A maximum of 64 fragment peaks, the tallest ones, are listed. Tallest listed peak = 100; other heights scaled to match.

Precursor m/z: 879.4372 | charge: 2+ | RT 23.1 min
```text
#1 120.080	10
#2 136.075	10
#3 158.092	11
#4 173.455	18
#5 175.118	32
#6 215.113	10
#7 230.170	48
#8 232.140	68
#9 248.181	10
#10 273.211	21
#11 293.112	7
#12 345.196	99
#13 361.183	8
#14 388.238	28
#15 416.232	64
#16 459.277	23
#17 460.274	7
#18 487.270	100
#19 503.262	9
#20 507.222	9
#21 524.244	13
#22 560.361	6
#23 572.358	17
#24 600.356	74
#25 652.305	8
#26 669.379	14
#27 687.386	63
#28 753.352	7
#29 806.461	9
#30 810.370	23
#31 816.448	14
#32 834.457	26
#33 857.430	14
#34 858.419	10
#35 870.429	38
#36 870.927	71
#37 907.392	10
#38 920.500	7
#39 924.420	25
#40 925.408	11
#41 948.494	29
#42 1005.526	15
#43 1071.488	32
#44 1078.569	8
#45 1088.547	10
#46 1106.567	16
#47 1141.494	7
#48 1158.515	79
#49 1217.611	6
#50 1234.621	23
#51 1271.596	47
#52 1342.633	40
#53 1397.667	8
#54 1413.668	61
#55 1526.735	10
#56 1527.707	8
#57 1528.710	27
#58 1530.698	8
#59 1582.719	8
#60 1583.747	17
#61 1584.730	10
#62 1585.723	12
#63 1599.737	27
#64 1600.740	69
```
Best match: [+229.1629]-DAALSFNGTQYEGR
Confidence in the match: 99%
Modified residues: a TMT 6/10/11-plex tag on the N-terminus
Elemental formula: C73[13C]4H117N20[15N]O26
Calculated mass: 1756.8583 Da
Intensity explained: 83%
Cleavages seen: 13 of 13
Observed mass: 1756.860 Da
Order not fixed by the main ion series: none
Identified fragments:
b3: 487.270
b1: 345.196
y10: 1158.515
b4: 600.356
precursor-NH3²⁺: 870.927
y2: 232.140
b2: 416.232
b5: 687.386
y13: 1413.668
intact tag: 230.170
y11: 1271.596
y12: 1342.633
precursor-H2O²⁺: 870.429
y9: 1071.488
y1: 175.118
b7: 948.494
a2: 388.238
b6: 834.457
y8: 924.420
b10: 1234.621
a3: 459.277
y7: 810.370
b13: 1583.747
a4: 572.358
b9: 1106.567
b8: 1005.526
b6-H2O: 816.448
b5-H2O: 669.379
y4: 524.244
y1-NH3: 158.092
Imm-F: 120.080
Imm-Y: 136.075
y2-NH3: 215.113
b9-H2O: 1088.547
y8-NH3: 907.392
b12: 1526.735
y4-NH3: 507.222
a6: 806.461
y3: 361.183
a9: 1078.569
y5: 652.305
a7: 920.500
int(YE): 293.112
y10-NH3: 1141.494
y6: 753.352
b10-NH3: 1217.611

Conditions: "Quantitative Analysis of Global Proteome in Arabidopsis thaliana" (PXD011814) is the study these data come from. The sample was sourced from Arabidopsis thaliana. Liquid nitrogen grinding, urea lysis, TCA precipitation, trypsin digestion, TMT 6-plex labelling, high pH RP-HPLC into 18 fractions, nanoLC-MS/MS on Q Exactive with EASY-nLC 1000. The sample: material: seedling. Enzyme: trypsin. Fragmentation by HCD; spectra measured on Q Exactive.